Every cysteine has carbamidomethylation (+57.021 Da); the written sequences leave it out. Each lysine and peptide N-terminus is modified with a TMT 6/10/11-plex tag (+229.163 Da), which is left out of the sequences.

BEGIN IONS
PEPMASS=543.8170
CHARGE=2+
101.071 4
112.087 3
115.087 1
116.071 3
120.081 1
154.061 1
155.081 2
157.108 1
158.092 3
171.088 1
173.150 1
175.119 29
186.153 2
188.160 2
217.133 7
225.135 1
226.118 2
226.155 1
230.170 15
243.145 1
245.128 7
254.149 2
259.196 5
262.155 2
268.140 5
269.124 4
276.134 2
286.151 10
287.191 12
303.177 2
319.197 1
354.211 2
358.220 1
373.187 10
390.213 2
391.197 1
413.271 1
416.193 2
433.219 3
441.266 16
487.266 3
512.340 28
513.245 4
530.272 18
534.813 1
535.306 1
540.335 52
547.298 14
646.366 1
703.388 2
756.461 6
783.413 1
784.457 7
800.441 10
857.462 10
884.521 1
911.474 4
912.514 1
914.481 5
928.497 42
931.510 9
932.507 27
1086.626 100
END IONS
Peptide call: GPGVPFQR
Probability correct: 99%
Mods: only the fixed ones | Elemental formula: C47[13C]4H80N13[15N]O12 | Calculated monoisotopic mass: 1085.6185 Da | Precursor error: +0.9 ppm | Share of listed intensity explained: 69% | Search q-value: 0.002 | Protein match: Galectin-7 (LGALS7, P47929) | Protein positions: 76-83 | Observed mass: 1085.619 Da
Marked peaks: 175.119 y1, 303.177 y2, 547.298 y4, 646.366 y5, 703.388 y6, 800.441 y7, 287.191 b1, 441.266 b3, 540.335 b4, 784.457 b6, 912.514 b7, 157.108 y1-H2O, 158.092 y1-NH3, 286.151 y2-NH3, 433.219 y3-NH3, 530.272 y4-NH3, 783.413 y7-NH3, 259.196 a1, 413.271 a3, 512.340 a4, 756.461 a6, 884.521 a7, 534.813 p-H2O++, 535.306 p-NH3++, 1086.626 p, 254.149 int(PGV), 373.187 int(PFQ), 101.071 imm(Q), 112.087 imm(R-NH3), 120.081 imm(F), 230.170 tag ion

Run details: organism=Homo sapiens. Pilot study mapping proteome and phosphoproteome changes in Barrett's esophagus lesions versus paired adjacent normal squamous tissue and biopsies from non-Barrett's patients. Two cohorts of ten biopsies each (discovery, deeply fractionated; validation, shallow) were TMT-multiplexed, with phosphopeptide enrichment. Enzyme: trypsin. The experiment used Q Exactive HF-X as its mass spectrometer. Note that fragments of known charge are reported as if singly charged.